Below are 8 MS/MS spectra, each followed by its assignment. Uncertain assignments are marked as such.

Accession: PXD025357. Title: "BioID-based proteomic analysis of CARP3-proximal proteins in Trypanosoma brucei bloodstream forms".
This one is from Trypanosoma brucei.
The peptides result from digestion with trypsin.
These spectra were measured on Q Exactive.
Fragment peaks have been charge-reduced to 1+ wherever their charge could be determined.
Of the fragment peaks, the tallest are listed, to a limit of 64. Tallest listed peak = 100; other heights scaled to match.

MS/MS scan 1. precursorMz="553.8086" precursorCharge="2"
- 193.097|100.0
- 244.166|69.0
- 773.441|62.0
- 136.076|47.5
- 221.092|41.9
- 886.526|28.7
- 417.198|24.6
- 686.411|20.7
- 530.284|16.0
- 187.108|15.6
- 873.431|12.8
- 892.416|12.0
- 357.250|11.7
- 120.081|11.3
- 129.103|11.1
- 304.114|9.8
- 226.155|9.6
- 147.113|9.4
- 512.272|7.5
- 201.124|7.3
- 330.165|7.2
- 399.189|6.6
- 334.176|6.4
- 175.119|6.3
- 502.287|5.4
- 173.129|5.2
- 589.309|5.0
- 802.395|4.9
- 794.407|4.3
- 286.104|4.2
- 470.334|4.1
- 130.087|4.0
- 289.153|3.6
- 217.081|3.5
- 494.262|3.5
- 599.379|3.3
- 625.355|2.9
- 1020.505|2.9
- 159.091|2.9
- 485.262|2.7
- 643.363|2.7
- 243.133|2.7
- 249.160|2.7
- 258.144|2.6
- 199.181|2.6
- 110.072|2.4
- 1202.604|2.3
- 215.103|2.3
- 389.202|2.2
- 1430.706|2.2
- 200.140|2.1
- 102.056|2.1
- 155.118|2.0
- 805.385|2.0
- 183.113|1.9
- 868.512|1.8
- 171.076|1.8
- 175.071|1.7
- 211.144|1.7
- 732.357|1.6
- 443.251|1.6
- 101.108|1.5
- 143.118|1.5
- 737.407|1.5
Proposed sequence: GYLSSELLPK
Certainty: confident
Precursor mass error: +0.7 ppm | From protein: NGG1 interacting factor 3-like (Tb11.02.5000, Q384V6) | Residues the ladder does not order: G1-Y2
Interpreted peaks: [(101.108, "immonium K"), (102.056, "immonium E"), (129.103, "y1-H2O"), (130.087, "y1-NH3"), (136.076, "immonium Y"), (147.113, "y1"), (173.129, "internal-LS-CO"), (175.071, "internal-SS"), (183.113, "internal-LS-H2O"), (193.097, "a2"), (201.124, "internal-LS"), (211.144, "internal-LP"), (217.081, "internal-SE"), (221.092, "b2"), (226.155, "y2-H2O"), (243.133, "internal-EL"), (244.166, "y2"), (286.104, "internal-SSE-H2O"), (304.114, "internal-SSE"), (330.165, "internal-SEL"), (334.176, "b3"), (357.250, "y3"), (417.198, "internal-LSSE"), (443.251, "internal-SELL"), (470.334, "y4"), (599.379, "y5"), (686.411, "y6"), (732.357, "b7-H2O"), (773.441, "y7"), (868.512, "y8-H2O"), (886.526, "y8")]

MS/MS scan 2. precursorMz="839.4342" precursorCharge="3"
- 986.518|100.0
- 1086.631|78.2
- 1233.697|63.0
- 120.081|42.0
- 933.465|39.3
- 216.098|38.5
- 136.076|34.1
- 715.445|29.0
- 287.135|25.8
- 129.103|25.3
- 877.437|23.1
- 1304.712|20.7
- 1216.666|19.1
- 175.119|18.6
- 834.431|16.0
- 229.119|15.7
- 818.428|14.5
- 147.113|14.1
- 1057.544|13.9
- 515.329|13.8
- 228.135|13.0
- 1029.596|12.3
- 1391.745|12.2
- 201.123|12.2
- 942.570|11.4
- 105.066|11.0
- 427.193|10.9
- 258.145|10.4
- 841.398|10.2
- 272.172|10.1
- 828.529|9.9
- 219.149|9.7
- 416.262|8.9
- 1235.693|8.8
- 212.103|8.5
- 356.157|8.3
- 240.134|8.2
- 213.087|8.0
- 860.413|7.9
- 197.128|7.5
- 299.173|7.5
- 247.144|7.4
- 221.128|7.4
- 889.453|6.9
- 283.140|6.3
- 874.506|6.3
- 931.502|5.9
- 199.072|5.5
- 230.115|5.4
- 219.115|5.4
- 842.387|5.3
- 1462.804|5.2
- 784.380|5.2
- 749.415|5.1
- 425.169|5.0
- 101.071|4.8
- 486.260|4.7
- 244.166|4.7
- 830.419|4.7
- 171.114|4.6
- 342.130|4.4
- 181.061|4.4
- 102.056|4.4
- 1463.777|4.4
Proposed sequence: GSALANASDDIATSGVGEKGSLVQLR
Certainty: probable
Precursor mass error: -2.8 ppm | From protein: Proteasome activator complex subunit 4 C-terminal domain-containing protein (Tb08.12O16.370, Q57YF1) | Residues the ladder does not order: G1-A3, L4-V16, E18-G20, S21-L22, Q24-L25
Interpreted peaks: [(101.071, "immonium Q"), (102.056, "immonium E"), (175.119, "y1"), (216.098, "b3"), (240.134, "internal-GSL-H2O"), (258.145, "internal-GSL"), (299.173, "internal-LAN"), (416.262, "y3"), (515.329, "y4"), (715.445, "y6"), (1029.596, "y9"), (1086.631, "y10")]

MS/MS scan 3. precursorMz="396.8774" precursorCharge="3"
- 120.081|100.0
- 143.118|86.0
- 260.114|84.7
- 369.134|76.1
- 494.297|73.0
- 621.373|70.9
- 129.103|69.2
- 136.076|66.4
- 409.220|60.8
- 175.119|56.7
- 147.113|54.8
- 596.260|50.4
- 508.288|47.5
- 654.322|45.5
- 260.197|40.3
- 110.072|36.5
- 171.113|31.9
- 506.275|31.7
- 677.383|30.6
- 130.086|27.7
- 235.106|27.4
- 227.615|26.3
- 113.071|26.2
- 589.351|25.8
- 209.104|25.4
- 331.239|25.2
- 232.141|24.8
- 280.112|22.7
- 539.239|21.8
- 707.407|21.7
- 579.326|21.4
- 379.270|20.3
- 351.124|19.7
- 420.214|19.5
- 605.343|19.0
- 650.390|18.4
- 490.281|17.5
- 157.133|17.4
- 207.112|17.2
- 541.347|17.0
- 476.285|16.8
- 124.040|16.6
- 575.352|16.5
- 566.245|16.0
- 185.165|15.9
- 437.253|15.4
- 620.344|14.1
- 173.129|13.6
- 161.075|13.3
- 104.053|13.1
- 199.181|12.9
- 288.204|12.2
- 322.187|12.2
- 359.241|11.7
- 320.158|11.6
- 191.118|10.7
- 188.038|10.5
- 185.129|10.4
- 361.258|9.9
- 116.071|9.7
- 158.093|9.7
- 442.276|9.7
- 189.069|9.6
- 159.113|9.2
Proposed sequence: HAC[Carbamidomethyl]LGGVYALK
Certainty: confident
Precursor mass error: -1.5 ppm | From protein: Hydroxymethylglutaryl-CoA synthase (Tb08.11J15.640, Q57YL2) | Residues the ladder does not order: H1-A2, Y8-A9
Interpreted peaks: [(110.072, "immonium H"), (129.103, "y1-H2O"), (130.086, "y1-NH3"), (136.076, "immonium Y"), (147.113, "y1"), (209.104, "b2"), (260.197, "y2"), (320.158, "internal-GVY"), (351.124, "b3-H2O"), (369.134, "b3"), (476.285, "y4-H2O"), (494.297, "y4"), (539.239, "b5"), (596.260, "b6"), (650.390, "y6"), (707.407, "y7")]

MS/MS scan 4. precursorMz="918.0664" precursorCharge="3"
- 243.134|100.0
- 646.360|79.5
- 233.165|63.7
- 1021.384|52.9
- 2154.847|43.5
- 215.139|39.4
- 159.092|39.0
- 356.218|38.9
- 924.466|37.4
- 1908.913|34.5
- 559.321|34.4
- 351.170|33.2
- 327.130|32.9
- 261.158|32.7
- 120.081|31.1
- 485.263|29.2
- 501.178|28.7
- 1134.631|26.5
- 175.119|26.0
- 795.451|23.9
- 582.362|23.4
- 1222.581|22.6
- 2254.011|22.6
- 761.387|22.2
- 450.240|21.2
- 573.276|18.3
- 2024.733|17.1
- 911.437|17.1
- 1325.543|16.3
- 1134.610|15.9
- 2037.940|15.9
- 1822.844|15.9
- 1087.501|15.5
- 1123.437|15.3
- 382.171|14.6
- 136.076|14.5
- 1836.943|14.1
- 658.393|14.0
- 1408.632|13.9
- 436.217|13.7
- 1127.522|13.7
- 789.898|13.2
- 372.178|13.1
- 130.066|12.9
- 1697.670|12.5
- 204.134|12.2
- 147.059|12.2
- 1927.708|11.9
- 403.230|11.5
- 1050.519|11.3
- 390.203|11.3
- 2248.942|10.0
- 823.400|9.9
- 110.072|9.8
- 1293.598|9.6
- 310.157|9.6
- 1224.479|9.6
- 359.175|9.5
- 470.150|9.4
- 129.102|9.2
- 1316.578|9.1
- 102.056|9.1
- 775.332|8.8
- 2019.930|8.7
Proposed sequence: LELELLNDDEDQTTTSC[Carbamidomethyl]SDHSSSR
Certainty: confident
Precursor mass error: -0.1 ppm | Residues the ladder does not order: L1-E2, E10-Q12, T15-C17, S18-D19
Interpreted peaks: [(102.056, "immonium E"), (110.072, "immonium H"), (175.119, "y1"), (215.139, "a2"), (243.134, "b2"), (356.218, "b3"), (372.178, "internal-ELE"), (436.217, "y4"), (485.263, "b4"), (573.276, "y5"), (775.332, "y7"), (1021.384, "y18^2"), (1123.437, "y10"), (1224.479, "y11"), (1325.543, "y12"), (1697.670, "y15"), (1927.708, "y17"), (2024.733, "y18-NH3"), (2154.847, "y19")]

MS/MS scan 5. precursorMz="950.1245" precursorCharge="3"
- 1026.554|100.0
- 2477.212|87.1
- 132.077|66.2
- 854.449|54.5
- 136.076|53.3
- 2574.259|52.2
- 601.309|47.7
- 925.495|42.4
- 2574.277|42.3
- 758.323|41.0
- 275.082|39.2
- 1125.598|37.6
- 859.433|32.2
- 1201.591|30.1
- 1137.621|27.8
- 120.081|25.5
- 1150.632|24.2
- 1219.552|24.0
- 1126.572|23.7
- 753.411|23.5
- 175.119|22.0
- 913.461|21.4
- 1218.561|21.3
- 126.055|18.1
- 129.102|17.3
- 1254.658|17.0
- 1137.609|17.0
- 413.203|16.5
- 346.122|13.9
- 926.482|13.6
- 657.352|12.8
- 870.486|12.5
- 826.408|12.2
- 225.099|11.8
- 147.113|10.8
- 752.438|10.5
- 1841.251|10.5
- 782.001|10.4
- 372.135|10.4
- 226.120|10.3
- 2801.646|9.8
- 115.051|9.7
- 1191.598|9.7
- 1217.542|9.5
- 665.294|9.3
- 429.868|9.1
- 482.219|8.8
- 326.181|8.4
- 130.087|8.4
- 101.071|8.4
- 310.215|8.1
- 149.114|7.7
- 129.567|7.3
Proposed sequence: NC[Carbamidomethyl]PPPVLSQAGYDFTPM[Oxidation]SHNAFLLR
Certainty: possible
Interpreted peaks: [(101.071, "immonium Q"), (120.081, "immonium F"), (136.076, "immonium Y"), (175.119, "y1"), (275.082, "b2"), (372.135, "b3"), (601.309, "y10^2"), (826.408, "y22^3"), (870.486, "y7"), (1137.609, "y10-CH4SO"), (1201.591, "y10"), (2477.212, "y22"), (2574.277, "y23")]

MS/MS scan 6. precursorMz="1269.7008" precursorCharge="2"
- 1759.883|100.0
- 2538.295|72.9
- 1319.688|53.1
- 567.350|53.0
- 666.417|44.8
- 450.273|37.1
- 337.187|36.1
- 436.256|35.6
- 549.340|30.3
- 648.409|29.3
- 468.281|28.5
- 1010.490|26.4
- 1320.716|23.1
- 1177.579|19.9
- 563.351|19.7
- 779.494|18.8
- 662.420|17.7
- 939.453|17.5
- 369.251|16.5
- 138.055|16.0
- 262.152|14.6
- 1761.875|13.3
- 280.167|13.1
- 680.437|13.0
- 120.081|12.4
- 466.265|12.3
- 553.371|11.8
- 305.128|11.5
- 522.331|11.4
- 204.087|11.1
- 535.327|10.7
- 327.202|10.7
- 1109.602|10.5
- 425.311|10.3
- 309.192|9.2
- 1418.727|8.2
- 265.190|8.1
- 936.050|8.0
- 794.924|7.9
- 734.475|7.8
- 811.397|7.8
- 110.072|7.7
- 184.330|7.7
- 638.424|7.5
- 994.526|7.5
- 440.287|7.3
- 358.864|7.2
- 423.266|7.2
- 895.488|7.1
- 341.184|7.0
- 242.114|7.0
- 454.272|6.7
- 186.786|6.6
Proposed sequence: LIGPSIVVPEDVPIVAGAEIQYMK
Certainty: probable
Precursor mass error: +2.2 ppm | Residues the ladder does not order: L1-S5, I6-V7, P9-V12, P13-V15, G17-A18, E19-K24
Interpreted peaks: [(242.114, "internal-GPS"), (440.287, "a5"), (450.273, "b5-H2O"), (468.281, "b5"), (563.351, "b6-H2O"), (662.420, "b7-H2O"), (680.437, "b7"), (779.494, "b8"), (811.397, "y6"), (939.453, "y8"), (1010.490, "y9"), (1319.688, "y12"), (1759.883, "y16")]

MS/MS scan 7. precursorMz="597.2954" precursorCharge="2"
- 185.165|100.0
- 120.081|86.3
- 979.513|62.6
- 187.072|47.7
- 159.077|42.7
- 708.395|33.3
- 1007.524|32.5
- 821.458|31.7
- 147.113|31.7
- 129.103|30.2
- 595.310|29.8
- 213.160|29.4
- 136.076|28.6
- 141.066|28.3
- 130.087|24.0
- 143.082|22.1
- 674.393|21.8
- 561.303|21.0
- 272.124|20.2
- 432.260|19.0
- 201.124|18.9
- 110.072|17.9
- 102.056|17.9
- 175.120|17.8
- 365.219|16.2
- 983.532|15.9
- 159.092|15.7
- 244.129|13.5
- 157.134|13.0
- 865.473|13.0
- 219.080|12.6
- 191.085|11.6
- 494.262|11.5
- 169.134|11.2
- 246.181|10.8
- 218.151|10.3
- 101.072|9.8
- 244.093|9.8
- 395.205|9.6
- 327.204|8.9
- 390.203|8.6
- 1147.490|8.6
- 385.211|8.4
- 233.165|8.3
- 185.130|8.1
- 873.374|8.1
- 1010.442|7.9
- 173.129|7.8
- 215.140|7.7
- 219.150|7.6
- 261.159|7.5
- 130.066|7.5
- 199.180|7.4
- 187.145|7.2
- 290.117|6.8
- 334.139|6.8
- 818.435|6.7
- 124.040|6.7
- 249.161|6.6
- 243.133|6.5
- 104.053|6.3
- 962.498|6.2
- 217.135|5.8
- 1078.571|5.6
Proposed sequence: GEGEFLEWVK
Certainty: confident
Precursor mass error: -0.2 ppm | From protein: mannosyl-glycoprotein endo-beta-N-acetylglucosaminidase (Tb09.160.2050, Q38FI8) | Residues the ladder does not order: G1-E2
Interpreted peaks: [(102.056, "immonium E"), (120.081, "immonium F"), (129.103, "y1-H2O"), (130.087, "y1-NH3"), (147.113, "y1"), (159.077, "a2"), (159.092, "immonium W"), (187.072, "b2"), (244.093, "b3"), (246.181, "y2"), (334.139, "internal-GEF"), (390.203, "internal-EFL"), (432.260, "y3"), (561.303, "y4"), (674.393, "y5"), (821.458, "y6"), (1007.524, "y8")]

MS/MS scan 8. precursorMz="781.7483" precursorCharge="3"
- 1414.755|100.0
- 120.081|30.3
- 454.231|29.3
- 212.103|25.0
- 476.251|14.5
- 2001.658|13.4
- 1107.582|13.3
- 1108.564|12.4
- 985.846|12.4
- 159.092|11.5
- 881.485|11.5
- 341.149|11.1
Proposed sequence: ASAFVPNELPPLPEELSYLTR
Certainty: possible
Interpreted peaks: [(120.081, "immonium F"), (212.103, "b3-H2O"), (341.149, "internal-PNE"), (454.231, "internal-PNEL"), (476.251, "b5"), (881.485, "y7"), (1107.582, "y9"), (1414.755, "y12")]